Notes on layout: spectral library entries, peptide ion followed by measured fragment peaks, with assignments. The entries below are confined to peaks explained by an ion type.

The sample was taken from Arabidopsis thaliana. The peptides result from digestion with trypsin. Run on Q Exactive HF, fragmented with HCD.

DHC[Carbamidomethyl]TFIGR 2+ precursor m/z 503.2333
110.071[355] <immonium H>
120.081[130] <immonium F>
158.093[34] <y1-NH3>
175.119[95] <y1>
225.099[286] <a2>
232.141[96] <y2>
235.083[151] <b2-H2O>
253.093[1000] <b2>
345.225[38] <y3>
409.154[33] <internal C[Carbamidomethyl]TF>
413.125[153] <b3>
445.720[142] <y7++>
492.293[131] <y4>
494.230[92] <prec-H2O++>
593.340[399] <y5>
736.349[39] <y6-NH3>
753.371[859] <y6>
Certainty: 99%

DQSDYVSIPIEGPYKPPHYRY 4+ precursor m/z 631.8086
110.071[164] <immonium H>
136.076[313] <immonium Y>
183.149[440] <internal IP-CO>
211.144[255] <internal IP>
227.066[115] <b2-NH3>
244.092[308] <b2>
340.187[165] <internal PIE>
366.128[171] <internal SDY>
389.218[101] <internal PYK>
416.707[189] <y6++>
446.153[110] <b4>
539.613[448] <y13+++>
609.216[139] <b5>
610.807[121] <y9++>
639.324[332] <y10++>
694.840[118] <y11-H2O++>
703.847[468] <y11++>
735.354[115] <y5>
760.393[132] <y12++>
760.889[142] <y12++ 13C>
777.301[131] <b7-H2O>
808.915[1000] <y13++>
832.410[747] <y6>
908.974[197] <y15++>
Certainty: 99%

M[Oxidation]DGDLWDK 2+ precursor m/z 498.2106
129.102[473] <y1-H2O>
130.086[301] <y1-NH3>
147.113[574] <y1>
159.092[275] <immonium W>
199.071[296] <b2-CH4SO>
262.140[1000] <y2>
263.070[314] <b2>
371.120[105] <b4-CH4SO>
435.119[195] <b4>
448.219[675] <y3>
466.211[803] <prec-CH4SO++>
489.698[119] <prec-NH3++>
561.304[425] <y4>
676.334[135] <y5>
733.352[643] <y6>
848.380[448] <y7>
Certainty: 99%